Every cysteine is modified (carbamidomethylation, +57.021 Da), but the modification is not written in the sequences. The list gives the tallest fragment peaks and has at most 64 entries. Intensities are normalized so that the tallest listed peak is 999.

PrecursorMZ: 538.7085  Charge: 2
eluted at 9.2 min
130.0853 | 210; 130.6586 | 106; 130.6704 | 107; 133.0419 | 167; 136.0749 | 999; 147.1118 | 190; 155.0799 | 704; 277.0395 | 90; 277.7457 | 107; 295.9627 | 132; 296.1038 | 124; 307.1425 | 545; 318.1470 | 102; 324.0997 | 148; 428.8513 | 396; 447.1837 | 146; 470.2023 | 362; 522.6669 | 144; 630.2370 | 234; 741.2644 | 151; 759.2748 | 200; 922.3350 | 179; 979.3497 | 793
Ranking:
1. PGYECYCK (prob. 0.99)
PTMs: only the fixed ones
Calculated mass: 1075.4103 Da
Mass error: -7.3 ppm
Matched intensity: 83%
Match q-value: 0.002
Neutral mass: 1075.402 Da
Order not fixed by the main ion series: none
Interpreted peaks: y1-NH3 130.0853 | imm C(cam) 133.0419 | imm Y 136.0749 | y1 147.1118 | b2 155.0799 | CY-CO internal 296.1038 | y2 307.1425 | b3 318.1470 | CY internal 324.0997 | b4 447.1837 | y3 470.2023 | y4 630.2370 | y5-H2O 741.2644 | y5 759.2748 | y6 922.3350 | y7 979.3497

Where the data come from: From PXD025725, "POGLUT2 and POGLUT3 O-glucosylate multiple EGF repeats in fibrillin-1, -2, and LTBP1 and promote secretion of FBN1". Material from Homo sapiens was analysed. The sample: strain: HEK293T; material: recombinant protein purified from conditioned medium; genotype: wild type; protein: LTBP1. The proteins had been digested by trypsin. Instrument: Q Exactive, HCD.